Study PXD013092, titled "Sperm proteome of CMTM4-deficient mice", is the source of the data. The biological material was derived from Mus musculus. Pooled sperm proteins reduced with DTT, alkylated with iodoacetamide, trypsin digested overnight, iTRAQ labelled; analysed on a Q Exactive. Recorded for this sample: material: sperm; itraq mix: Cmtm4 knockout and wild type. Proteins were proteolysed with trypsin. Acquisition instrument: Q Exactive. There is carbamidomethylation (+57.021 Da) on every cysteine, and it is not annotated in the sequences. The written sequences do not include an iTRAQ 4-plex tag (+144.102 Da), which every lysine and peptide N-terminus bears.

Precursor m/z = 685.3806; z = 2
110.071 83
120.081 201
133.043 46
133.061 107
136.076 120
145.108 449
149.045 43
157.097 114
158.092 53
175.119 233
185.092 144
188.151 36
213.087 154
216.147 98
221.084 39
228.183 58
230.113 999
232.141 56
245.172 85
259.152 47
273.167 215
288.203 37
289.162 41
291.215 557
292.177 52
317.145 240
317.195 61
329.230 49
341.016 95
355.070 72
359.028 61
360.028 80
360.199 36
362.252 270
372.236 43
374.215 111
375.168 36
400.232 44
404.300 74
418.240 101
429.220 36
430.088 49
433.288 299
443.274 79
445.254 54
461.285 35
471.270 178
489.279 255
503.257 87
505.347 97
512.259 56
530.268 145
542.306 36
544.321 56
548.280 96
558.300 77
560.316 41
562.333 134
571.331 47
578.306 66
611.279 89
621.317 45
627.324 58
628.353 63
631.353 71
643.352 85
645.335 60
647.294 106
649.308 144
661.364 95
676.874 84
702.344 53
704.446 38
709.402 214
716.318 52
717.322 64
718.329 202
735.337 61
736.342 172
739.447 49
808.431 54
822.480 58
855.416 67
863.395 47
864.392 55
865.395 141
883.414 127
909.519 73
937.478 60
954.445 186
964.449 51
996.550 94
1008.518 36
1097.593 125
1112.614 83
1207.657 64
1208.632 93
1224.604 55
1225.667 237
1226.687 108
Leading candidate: QTSSIFEAAK (prob. 0.99)
Modified residues: only the fixed ones | Formula: C55[13C]6H100N14[15N]2O19 | Monoisotopic mass: 1368.7493 Da | Precursor error: -1.9 ppm | Matched intensity: 33% | From protein: Patatin-like phospholipase domain-containing protein 6 (Pnpla6, Q3TRM4) | Protein's organism: Mus musculus
Annotation: 120.08 -> F immonium | 145.11 -> whole tag | 245.17 -> a1 | 273.17 -> b1 | 291.22 -> y1 | 362.25 -> y2 | 374.22 -> b2 | 433.29 -> y3 | 530.27 -> b4-H2O | 544.32 -> y4-H2O | 548.28 -> b4 | 562.33 -> y4 | 643.35 -> b5-H2O | 661.36 -> b5 | 676.87 -> p-NH3^2+ | 709.40 -> y5 | 808.43 -> b6 | 822.48 -> y6 | 909.52 -> y7 | 937.48 -> b7 | 996.55 -> y8 | 1008.52 -> b8 | 1097.59 -> y9